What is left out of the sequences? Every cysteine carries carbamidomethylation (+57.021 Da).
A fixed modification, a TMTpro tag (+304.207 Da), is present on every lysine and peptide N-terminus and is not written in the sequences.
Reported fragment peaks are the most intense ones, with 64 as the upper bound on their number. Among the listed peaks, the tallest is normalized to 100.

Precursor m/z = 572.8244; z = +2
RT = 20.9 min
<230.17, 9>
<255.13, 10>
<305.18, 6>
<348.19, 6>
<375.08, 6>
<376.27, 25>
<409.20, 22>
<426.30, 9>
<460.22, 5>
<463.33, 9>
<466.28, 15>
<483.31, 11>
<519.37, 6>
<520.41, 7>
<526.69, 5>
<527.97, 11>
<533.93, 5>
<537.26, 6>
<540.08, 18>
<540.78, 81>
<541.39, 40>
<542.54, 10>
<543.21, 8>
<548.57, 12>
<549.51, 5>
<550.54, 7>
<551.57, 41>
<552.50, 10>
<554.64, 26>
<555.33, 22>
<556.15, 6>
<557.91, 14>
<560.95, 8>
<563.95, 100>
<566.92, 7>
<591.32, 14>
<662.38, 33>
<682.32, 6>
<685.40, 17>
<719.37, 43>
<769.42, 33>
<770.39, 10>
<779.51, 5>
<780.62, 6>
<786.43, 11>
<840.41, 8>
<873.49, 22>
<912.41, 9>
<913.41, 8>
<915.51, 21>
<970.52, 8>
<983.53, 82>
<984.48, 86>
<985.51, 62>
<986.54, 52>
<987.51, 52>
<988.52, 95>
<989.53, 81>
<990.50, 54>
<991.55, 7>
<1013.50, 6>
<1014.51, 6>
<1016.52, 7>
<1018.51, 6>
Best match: ASQAGPGPR (99%)
Theoretical neutral mass: 1143.6321 Da | Share of listed intensity explained: 27% | Bond coverage: 7 of 8 | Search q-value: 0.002
Identified fragments:
y4 426.30
y5 +G 483.31
y7 +QA 682.32
y8 +S 769.42
b1 +A 376.27
b2 +S 463.33
b3 +Q 591.32
b4 +A 662.38
b5 +G 719.37
b7 +PG 873.49
b8 +P 970.52
y2-NH3 255.13
y4-NH3 409.20
y5-NH3 466.28
y6-NH3 537.26
a1 348.19
prec-H2O^2+ 563.95
y8 iso1 770.39

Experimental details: Sampled organism(s): Rattus norvegicus. Protein cleavage by trypsin. MS/MS on Orbitrap Fusion Lumos, fragmentation by CID. Fragment masses are of low resolution, good to about 0.5 m/z.